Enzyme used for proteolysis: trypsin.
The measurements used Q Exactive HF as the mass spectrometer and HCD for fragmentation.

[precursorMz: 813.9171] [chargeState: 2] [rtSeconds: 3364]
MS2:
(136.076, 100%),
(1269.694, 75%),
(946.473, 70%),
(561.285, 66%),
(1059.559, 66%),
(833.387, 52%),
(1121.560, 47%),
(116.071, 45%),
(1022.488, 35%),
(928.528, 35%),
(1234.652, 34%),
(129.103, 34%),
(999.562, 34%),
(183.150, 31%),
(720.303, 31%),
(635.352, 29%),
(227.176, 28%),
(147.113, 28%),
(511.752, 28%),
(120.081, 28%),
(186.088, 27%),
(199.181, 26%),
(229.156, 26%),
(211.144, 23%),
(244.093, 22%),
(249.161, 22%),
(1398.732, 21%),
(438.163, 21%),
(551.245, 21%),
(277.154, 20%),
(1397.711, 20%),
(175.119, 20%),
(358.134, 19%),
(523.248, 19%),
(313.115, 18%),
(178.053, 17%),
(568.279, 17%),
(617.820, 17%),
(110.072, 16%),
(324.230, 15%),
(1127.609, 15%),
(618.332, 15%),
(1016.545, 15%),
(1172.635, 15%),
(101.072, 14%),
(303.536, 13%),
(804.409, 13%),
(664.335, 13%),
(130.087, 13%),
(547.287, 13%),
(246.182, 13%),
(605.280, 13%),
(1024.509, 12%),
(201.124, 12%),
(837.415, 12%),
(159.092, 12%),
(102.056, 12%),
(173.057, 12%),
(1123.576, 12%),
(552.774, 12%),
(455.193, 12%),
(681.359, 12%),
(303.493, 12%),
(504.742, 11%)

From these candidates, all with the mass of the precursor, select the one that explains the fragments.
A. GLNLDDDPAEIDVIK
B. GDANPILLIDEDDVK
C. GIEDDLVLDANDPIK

Choose B, GDANPILLIDEDDVK.

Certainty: secure
Fragment ions: 102.056 E immonium, 129.103 y1-H2O, 130.087 y1-NH3, 147.113 y1, 173.057 b2, 229.156 y2-NH3, 244.093 b3, 246.182 y2, 324.230 internal PIL, 358.134 b4, 438.163 b5-NH3, 455.193 b5, 551.245 b6-NH3, 568.279 b6, 605.280 y5, 635.352 y11²⁺, 664.335 b7-NH3, 681.359 b7, 720.303 y6, 833.387 y7, 946.473 y8, 1059.559 y9, 1172.635 y10, 1269.694 y11